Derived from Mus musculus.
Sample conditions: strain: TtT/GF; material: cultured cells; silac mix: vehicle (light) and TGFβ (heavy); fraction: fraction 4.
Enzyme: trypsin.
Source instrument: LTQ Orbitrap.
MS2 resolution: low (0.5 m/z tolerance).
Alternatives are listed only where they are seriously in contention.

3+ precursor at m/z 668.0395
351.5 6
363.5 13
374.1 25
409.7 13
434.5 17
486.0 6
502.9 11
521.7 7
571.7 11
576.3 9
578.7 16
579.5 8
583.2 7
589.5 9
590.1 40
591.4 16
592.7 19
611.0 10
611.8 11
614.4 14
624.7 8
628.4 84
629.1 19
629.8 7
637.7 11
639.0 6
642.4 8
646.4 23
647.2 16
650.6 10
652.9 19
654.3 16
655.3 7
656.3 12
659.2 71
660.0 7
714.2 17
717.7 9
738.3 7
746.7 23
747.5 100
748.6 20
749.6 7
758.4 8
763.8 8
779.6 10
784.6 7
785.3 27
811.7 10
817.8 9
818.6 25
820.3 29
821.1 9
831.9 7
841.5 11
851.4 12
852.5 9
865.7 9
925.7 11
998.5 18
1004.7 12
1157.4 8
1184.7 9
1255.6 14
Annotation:
363.5 y3
409.7 y8++
434.5 y4
502.9 y9++
576.3 y10++
591.4 b5
628.4 b10++
650.6 y6
747.5 y7
748.6 y7 isotope
785.3 b13++
811.7 b14-H2O++
818.6 y8
851.4 b7
852.5 b7 isotope
925.7 b16++ or y16-H2O++
998.5 b8
1004.7 y9
1184.7 b9
1255.6 b10
Peptide call: K(+6.02)EDLVFIFWAPESAPLK(+6.02) [99%]
Mods: a heavy SILAC label on K1 and a heavy SILAC label on K17
Share of listed intensity explained: 42%
Bond coverage: 8 of 16
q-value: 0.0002
Order not shown by the fragments: K1-V5, F6-I7, E12-S13, P15-K17